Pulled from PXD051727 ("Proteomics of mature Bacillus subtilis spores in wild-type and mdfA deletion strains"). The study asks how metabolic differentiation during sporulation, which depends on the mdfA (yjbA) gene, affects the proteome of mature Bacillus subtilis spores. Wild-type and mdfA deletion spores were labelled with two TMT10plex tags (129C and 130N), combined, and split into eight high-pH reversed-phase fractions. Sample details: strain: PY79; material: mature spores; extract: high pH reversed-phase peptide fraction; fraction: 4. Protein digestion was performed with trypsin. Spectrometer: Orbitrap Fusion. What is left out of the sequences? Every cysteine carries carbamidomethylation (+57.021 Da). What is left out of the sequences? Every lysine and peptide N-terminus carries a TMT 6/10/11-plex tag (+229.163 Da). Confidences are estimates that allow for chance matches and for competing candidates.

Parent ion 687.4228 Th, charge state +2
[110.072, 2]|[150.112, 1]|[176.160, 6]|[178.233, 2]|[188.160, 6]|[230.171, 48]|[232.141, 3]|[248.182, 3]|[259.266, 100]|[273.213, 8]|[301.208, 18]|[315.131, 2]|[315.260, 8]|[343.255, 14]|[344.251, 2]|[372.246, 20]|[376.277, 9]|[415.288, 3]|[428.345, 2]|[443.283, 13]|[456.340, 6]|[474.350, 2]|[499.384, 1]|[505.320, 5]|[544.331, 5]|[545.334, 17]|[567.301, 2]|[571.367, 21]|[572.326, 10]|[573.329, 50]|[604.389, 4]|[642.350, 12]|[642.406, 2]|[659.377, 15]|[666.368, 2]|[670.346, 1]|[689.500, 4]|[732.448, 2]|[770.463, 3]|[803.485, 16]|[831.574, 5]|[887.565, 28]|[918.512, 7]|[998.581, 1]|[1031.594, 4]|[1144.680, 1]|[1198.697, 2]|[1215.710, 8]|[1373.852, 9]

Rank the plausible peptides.
LLN(deam)AQVEK
Est. probability: 99%

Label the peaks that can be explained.
y1 +K 376.277, y2 +E 505.320, y3 +V 604.389, y4 +Q 732.448, y5 +A 803.485, y6 +N(deam) 918.512, y7 +L 1031.594, b1 +L 343.255, b2 +L 456.340, b3 +N(deam) 571.367, b4 +A 642.406, b5 +Q 770.463, b7 +VE 998.581, a1 315.260, a2 428.345, precursor 1373.852, int N(deam)AQ 315.131, intact tag 230.171

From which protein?
Stage V sporulation protein AF (spoVAF, P31845), residues 88 to 95.